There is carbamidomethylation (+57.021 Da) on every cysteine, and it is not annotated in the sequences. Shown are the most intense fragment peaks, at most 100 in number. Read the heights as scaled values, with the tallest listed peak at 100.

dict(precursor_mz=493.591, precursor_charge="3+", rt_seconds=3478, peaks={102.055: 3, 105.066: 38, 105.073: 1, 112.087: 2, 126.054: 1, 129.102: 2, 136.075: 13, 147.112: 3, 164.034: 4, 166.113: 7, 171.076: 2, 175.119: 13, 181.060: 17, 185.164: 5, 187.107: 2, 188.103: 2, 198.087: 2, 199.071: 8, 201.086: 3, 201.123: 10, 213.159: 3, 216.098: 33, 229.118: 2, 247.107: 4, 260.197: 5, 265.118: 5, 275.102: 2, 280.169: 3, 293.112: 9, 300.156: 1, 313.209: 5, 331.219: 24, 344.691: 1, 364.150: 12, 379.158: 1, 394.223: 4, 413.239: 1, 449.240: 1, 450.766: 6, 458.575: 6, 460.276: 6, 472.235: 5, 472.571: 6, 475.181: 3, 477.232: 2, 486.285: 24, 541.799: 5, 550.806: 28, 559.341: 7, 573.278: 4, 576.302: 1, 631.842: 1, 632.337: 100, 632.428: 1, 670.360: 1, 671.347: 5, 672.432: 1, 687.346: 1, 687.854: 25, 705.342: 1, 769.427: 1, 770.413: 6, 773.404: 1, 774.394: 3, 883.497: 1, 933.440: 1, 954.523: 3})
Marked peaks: 175.119 is y1, 331.219 is y2, 166.113 is y2(2+), 280.169 is y4(2+), 344.691 is y5(2+), 394.223 is y6(2+), 450.766 is y7(2+), 486.285 is y8(2+), 550.806 is y9(2+), 632.337 is y10(2+), 216.098 is b2, 379.158 is b3, 313.209 is y2-H2O, 670.360 is y5-H2O, 671.347 is y5-NH3, 769.427 is y6-H2O, 770.413 is y6-NH3, 883.497 is y7-NH3, 541.799 is y9-H2O(2+), 687.854 is y11-NH3(2+), 198.087 is b2-H2O, 199.071 is b2-NH3, 188.103 is a2, 185.164 is int LV-CO, 201.086 is int EA, 201.123 is int VE-CO, 213.159 is int LV, 229.118 is int VE, 265.118 is int YE-CO, 275.102 is int YE-H2O, 293.112 is int YE, 364.150 is int YEA, 413.239 is int EALV, 477.232 is int YEAL, 102.055 is immonium E, 112.087 is immonium R-NH3, 136.075 is immonium Y
Best candidate: SQYEALVEIN[+0.9840]RR
Posterior probability: 0.99
Other contenders: none
Elemental formula: C63H103N19O22
Share of listed intensity explained: 74%
Bond coverage: 9 of 11
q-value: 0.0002
Protein: Keratin, type I cuticular Ha4 (KRT34, O76011)
Location: 230-241
Organism: Homo sapiens
Order taken from the database: S1-Q2, I9-N10

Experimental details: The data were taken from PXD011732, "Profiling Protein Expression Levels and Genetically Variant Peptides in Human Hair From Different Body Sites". The sample was obtained from Homo sapiens. The protein sample was treated with trypsin for digestion. MS/MS on Q Exactive, fragmentation by HCD.